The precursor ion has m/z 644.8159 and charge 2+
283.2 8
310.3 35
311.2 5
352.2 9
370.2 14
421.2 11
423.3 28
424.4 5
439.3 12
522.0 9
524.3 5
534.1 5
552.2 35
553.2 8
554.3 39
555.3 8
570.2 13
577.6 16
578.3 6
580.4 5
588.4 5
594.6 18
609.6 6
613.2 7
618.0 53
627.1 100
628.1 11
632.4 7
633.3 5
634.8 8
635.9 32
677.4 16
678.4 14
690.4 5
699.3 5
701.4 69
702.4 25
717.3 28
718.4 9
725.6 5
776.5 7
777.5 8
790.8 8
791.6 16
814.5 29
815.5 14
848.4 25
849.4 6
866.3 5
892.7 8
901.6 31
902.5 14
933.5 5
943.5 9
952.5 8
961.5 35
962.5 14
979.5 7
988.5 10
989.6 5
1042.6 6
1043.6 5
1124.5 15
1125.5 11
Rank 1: EGGGSSLFMLYK
Certainty: 99%
Lower-ranked matches: n/a
Mods: none; Chemical formula: C58H89N13O18S; Precursor mass error: +0.3 ppm; Matched intensity: 55%; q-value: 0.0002; Neutral mass: 1287.617 Da; Stretches of unproven order: Y11-K12
Annotated peaks: 701.4 [y5+], 554.3 [y4+], 552.2 [y10++], 961.5 [b10-H2O+], 310.3 [y2+], 635.9 [parent-H2O++], 901.6 [y7+], 814.5 [y6+], 717.3 [b8-H2O+], 423.3 [y3+], 848.4 [b9-H2O+], 702.4 [y5+ 13C], 1124.5 [b11-H2O+], 370.2 [b5-H2O+], 902.5 [y7+ 13C], 962.5 [b10-H2O+ 13C], 815.5 [y6+ 13C], 1125.5 [b11-H2O+ 13C], 988.5 [y8+], 718.4 [b8-H2O+ 13C], 555.3 [y4+ 13C], 283.2 [b4-H2O+], 979.5 [b10+], 588.4 [b7+], 424.4 [y3+ 13C], 989.6 [y8+ 13C], 580.4 [y11++]

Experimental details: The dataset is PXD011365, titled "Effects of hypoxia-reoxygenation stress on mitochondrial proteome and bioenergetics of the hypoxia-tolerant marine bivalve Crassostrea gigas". The analysed material came from Magallana gigas. Conditions of this sample: material: gill mitochondria; extract: phosphoprotein-enriched mitochondrial proteins. Enzyme: trypsin. MS2 resolution: low (0.5 m/z tolerance).